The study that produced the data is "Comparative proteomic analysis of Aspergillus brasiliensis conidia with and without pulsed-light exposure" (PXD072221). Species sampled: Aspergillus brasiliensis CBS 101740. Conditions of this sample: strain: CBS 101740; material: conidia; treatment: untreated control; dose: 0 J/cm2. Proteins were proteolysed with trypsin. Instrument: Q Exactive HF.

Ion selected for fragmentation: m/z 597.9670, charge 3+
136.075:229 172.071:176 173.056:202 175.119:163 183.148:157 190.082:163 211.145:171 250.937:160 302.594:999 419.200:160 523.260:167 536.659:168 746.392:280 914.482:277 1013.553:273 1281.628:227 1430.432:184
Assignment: DGQPIMHVTSQFLYR
Posterior probability: 0.90
Mods: none
Precursor mass error: +1.0 ppm
Share of listed intensity explained: 40%
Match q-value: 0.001
Protein: Fatty acid synthase subunit beta (ASPBRDRAFT_194025, A0A1L9UV02)
Protein's organism: Aspergillus brasiliensis
Observed mass: 1790.879 Da
Residues the ladder does not order: D1-G2, P4-I5, M6-H7, T9-Y14
Annotation: 136.075 (imm Y) | 173.056 (b2) | 175.119 (y1) | 746.392 (y12(2+)) | 914.482 (y7) | 1013.553 (y8) | 1281.628 (y10)